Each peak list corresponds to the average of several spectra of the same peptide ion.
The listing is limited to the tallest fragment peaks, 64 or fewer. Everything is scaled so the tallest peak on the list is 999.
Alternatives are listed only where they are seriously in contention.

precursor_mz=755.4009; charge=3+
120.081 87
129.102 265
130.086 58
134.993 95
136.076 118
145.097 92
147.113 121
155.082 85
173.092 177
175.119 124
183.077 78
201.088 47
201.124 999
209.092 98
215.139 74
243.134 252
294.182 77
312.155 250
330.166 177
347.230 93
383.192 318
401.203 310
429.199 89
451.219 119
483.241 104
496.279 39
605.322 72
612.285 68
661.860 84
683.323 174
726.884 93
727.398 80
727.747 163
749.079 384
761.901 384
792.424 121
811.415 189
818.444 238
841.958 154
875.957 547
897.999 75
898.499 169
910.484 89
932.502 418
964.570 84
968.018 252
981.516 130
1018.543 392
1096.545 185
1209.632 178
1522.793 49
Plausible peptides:
- DITALDIAEIIDAVKAEGHNR (confidence 0.99)
PTMs: none | Chemical formula: C97H162N28O34 | Explained intensity: 73% | Cleavages seen: 16 of 20 | Residues whose order the peaks leave open: D1-I2, A8-E9, G18-N20
Peak annotations: [(145.10, "TA-28 internal"), (155.08, "TA-18 internal"), (173.09, "TA internal"), (175.12, "y1"), (183.08, "AE-18 internal"), (201.09, "AE internal"), (201.12, "a2"), (215.14, "IT internal"), (243.13, "EI internal"), (312.16, "b3-18"), (330.17, "b3"), (383.19, "b4-18"), (401.20, "b4"), (429.20, "DIAE internal"), (483.24, "y4"), (496.28, "b5-18"), (605.32, "y11^2"), (612.29, "y5"), (661.86, "y12^2"), (683.32, "y6"), (761.90, "y14^2"), (811.42, "y7"), (818.44, "y15^2"), (875.96, "y16^2"), (910.48, "y8"), (932.50, "y17^2"), (968.02, "y18^2"), (981.52, "y9"), (1018.54, "y19^2"), (1096.55, "y10"), (1209.63, "y11"), (1522.79, "y14")]

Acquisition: Biological source: Escherichia coli. Note that fragmentation was by HCD.